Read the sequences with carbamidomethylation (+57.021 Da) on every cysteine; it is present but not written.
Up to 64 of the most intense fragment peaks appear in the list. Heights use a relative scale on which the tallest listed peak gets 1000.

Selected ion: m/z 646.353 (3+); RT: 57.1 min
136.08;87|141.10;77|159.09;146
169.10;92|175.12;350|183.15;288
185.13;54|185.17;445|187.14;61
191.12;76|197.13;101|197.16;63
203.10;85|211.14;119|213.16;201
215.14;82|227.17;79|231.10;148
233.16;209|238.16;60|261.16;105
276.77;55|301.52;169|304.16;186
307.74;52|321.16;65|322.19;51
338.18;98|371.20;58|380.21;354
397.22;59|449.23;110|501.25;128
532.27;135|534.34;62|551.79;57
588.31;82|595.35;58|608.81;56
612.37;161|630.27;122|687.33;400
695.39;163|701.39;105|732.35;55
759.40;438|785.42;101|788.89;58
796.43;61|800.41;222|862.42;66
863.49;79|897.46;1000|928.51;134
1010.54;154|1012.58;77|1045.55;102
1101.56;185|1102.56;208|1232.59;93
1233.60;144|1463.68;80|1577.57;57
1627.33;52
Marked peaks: 175.12 y1 +R, 338.18 y2 +Y, 501.25 y3 +Y, 687.33 y4 +W, 800.41 y5 +L, 897.46 y6 +P, 449.23 y6²⁺, 1010.54 y7 +I, 612.37 b5, 759.40 b6 +M[Oxidation], 380.21 b6²⁺, 321.16 y2-NH3, 595.35 b5-NH3, 371.20 b6-H2O²⁺, 141.10 int PA-CO, 169.10 int PA, 183.15 int IP-CO, 185.13 int AI, 211.14 int IP, 227.17 int LL, 397.22 int PLW, 136.08 imm Y, 159.09 imm W
Top candidate: KLLEQM[Oxidation]PAIPLWYYR (confidence 99%)
Formula: C93H141N21O22S
Calculated mass: 1936.0281 Da
Backbone bonds with an ion: 9 of 14
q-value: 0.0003
Neutral mass: 1936.037 Da
Order not shown by the fragments: K1-Q5, P7-A8

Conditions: Origin (species): Streptomyces peucetius subsp. caesius. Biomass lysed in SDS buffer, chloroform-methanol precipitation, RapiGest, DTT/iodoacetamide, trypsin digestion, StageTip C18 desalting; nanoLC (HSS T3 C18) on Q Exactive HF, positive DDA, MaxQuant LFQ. Digestion was done with trypsin. Fragmentation by HCD; spectra measured on Q Exactive HF.